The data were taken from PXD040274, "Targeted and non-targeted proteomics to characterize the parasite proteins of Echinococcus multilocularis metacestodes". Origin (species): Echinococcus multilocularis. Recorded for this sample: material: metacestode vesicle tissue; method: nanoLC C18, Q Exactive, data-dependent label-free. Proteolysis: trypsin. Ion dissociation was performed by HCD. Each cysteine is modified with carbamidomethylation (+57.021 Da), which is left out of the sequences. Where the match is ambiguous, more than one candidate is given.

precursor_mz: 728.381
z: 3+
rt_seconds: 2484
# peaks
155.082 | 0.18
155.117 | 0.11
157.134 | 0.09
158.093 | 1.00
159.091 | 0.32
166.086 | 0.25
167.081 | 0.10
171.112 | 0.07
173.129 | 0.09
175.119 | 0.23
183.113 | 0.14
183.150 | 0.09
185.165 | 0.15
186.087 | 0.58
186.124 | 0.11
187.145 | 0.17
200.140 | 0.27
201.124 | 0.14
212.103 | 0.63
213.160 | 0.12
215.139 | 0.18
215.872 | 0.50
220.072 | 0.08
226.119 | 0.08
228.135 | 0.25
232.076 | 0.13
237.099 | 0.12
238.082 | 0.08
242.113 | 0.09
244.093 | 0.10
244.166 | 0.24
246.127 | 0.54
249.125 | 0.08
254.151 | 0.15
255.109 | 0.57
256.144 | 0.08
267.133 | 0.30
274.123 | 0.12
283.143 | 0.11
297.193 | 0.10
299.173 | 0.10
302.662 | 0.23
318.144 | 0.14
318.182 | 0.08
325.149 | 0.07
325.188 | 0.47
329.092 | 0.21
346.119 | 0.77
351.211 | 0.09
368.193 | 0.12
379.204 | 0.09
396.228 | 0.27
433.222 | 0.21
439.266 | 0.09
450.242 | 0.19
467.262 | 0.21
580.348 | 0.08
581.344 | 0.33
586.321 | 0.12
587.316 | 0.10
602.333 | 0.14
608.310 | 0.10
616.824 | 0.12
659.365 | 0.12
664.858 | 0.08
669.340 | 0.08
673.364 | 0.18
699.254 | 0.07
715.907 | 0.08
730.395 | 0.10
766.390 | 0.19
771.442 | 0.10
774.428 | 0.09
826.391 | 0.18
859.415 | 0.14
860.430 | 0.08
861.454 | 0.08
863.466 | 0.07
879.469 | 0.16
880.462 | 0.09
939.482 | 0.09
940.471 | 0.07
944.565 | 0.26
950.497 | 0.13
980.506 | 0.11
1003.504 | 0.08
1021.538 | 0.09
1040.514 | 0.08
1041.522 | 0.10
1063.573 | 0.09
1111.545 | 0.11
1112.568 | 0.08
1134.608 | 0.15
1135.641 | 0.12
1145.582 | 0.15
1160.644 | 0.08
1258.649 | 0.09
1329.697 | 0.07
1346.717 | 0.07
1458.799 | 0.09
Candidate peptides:
* NACLPNLAALGHSKENILTF (90%)
Calculated mass: 2182.1205 Da
Explained intensity: 27%
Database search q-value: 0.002
From protein: NADH cytochrome b5 reductase 3 (EmuJ_000865900, A0A068YCN9)
Taxon: Echinococcus multilocularis
Neutral mass: 2182.121 Da
Residues the ladder does not order: N1-A2, L4-A8, A9-L10, G11-H12, S13-L18
Explained peaks: 166.086 is y1+ +F; 267.133 is y2+ +T; 1145.582 is y10+; 1329.697 is y12+ +AL; 186.087 is b2+ +NA; 346.119 is b3+ +C; 616.824 is b12++; 249.125 is y2-H2O+; 467.262 is y8-H2O++; 329.092 is b3-NH3+; 608.310 is b12-NH3++; 950.497 is b18-NH3++; 158.093 is a2+; 299.173 is int. NLA; 325.188 is int. LPN; 580.348 is int. PNLAAL